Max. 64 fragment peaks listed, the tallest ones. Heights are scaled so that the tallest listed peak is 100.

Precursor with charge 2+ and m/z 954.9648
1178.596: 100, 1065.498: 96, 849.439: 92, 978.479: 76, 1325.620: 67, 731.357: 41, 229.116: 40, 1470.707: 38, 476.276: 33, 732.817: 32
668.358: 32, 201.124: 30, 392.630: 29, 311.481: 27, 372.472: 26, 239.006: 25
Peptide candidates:
  DLLNQM(ox)LSESTGQTVEK (90%)
PTMs: oxidation on M6
Elemental formula: C78H133N21O32S
Monoisotopic mass: 1907.9146 Da
Mass error: +0.2 ppm
Matched intensity: 78%
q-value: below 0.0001
Species: Ferrimicrobium acidiphilum
Measured neutral mass: 1907.915 Da
Identified fragments: 1178.596 y(11); 1065.498 y(10); 849.439 y(8); 978.479 y(9); 1325.620 y(12); 731.357 b(6); 229.116 b(2); 1470.707 b(14)-CH4SO; 476.276 y(4); 201.124 a(2)

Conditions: Derived from Ferrimicrobium acidiphilum DSM 19497. Conditions of this sample: strain: DSM 19497; material: cells. Proteins were subjected to digestion with trypsin. Spectra were recorded on Orbitrap Fusion using HCD fragmentation.